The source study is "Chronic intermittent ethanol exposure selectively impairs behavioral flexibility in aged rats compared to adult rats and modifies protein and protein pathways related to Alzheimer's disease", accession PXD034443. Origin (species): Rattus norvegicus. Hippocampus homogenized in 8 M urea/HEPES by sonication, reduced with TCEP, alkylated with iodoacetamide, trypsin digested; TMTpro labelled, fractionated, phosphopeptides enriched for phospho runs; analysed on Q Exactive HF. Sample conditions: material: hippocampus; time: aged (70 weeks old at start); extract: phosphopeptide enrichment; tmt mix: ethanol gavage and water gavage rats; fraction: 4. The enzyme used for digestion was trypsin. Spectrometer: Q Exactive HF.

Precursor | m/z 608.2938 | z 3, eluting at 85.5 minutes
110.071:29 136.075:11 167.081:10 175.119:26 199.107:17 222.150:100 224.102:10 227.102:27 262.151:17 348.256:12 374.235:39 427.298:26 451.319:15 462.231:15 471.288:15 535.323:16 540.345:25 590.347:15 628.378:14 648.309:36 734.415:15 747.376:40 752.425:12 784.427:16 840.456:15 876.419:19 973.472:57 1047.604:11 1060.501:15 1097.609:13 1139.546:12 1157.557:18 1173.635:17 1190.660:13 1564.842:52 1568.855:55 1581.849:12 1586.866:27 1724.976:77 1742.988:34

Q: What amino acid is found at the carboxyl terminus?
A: R (arginine).

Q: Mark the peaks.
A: y1 (175.119), y2 (262.151), y4 (462.231), y5 (648.309), y6 (747.376), y7 (876.419), y8 (973.472), y9 (1060.501), y10 (1157.557), y10-H2O (1139.546), b2-H3PO4 (471.288), b5-H3PO4 (752.425)

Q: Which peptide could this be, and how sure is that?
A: (+304.21)-S(+79.97)PPPSPEVWAESR (very strong, 99%)